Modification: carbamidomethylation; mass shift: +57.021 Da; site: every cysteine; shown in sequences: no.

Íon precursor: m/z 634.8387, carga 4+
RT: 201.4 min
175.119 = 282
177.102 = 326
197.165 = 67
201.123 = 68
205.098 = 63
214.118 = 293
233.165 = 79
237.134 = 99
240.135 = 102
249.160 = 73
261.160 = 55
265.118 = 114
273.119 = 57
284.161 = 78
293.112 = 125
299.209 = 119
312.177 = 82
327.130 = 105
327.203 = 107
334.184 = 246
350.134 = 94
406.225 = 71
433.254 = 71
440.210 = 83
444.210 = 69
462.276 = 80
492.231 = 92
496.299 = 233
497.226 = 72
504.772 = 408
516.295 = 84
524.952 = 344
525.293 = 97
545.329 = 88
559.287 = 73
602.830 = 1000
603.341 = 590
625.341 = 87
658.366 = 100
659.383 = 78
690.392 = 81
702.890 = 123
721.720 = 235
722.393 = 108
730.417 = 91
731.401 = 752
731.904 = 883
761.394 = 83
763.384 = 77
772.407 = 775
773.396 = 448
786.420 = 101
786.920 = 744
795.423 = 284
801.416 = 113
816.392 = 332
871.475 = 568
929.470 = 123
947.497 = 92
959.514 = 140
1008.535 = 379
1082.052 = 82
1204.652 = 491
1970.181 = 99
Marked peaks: [(175.119, "y(1)"), (312.177, "y(2)"), (496.299, "y(4)"), (625.341, "y(5)"), (772.407, "y(6)"), (871.475, "y(7)"), (1008.535, "y(8)"), (504.772, "y(8)^2+"), (1204.652, "y(10)"), (602.830, "y(10)^2+"), (659.383, "y(11)^2+"), (702.890, "y(12)^2+"), (731.401, "y(13)^2+"), (795.423, "y(14)^2+"), (959.514, "y(18)^2+"), (214.118, "b(3)"), (327.203, "b(4)"), (722.393, "y(13)-18^2+"), (786.420, "y(14)-18^2+"), (786.920, "y(14)-17^2+"), (816.392, "b(9)-18"), (929.470, "b(10)-18"), (299.209, "a(4)"), (201.123, "internal-SL"), (237.134, "internal-VH"), (265.118, "internal-YE-28"), (273.119, "internal-QGS"), (293.112, "internal-YE"), (334.184, "internal-PVH"), (350.134, "internal-YEG"), (433.254, "internal-PVHV"), (731.904, "y(13)^2+ isotope")]
Best candidate: GVGLYEGTGLQGSLPVHVFEALHR
Assignment confidence: confident, 99%
Modified residues: none; Theoretical neutral mass: 2535.3234 Da; Mass error: +0.9 ppm; Matched intensity: 69%; Bond coverage: 15 of 23; Species: Homo sapiens

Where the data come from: Species of origin: Homo sapiens. Recorded for this sample: strain: LoVo. The fragments were produced by HCD.